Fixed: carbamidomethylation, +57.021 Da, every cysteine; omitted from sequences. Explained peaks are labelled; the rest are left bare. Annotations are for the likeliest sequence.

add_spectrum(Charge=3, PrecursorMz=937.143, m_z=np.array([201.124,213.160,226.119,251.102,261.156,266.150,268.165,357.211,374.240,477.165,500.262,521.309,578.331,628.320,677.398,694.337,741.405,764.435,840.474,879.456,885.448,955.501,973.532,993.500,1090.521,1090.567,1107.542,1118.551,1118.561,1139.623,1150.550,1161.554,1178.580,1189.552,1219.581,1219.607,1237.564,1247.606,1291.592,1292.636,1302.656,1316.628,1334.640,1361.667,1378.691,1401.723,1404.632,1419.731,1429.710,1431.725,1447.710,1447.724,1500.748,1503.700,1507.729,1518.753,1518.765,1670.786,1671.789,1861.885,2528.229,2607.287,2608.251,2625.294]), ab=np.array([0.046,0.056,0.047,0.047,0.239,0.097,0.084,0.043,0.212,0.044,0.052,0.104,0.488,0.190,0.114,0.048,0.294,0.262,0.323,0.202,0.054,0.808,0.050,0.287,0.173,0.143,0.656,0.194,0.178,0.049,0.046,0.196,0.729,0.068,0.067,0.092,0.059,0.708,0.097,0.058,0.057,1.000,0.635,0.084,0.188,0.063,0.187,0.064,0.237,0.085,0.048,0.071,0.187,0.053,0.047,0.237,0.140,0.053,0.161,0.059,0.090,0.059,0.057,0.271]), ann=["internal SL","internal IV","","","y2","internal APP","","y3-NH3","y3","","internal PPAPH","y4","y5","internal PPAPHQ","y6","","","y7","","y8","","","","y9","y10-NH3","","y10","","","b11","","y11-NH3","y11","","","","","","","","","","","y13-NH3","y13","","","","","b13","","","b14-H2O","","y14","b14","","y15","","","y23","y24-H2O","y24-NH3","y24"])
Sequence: IAPPAPHQIVDYESLANNDSVGFLNK
Confidence: 99%
Modifications: none
Calculated monoisotopic mass: 2808.4083 Da
Bonds covered: 16 of 25
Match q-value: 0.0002
Protein: UTP--glucose-1-phosphate uridylyltransferase (SMACR_04810, A0A8S8ZWD4)
Protein positions: 98-123
Protein's organism: Sordaria macrospora
Measured neutral mass: 2808.407 Da

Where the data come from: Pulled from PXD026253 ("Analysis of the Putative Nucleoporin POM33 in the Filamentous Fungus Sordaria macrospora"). Sample: Sordaria macrospora. Sample conditions: material: mycelium; medium: biomalt maize medium (BMM), liquid; time: 3 days growth; extract: anti-TagRFP-T pulldown, in-gel tryptic digest. Proteolysis was carried out with trypsin. Acquisition instrument: Q Exactive HF. Processing: isotope clusters collapsed and converted to charge 1; other peaks left as measured.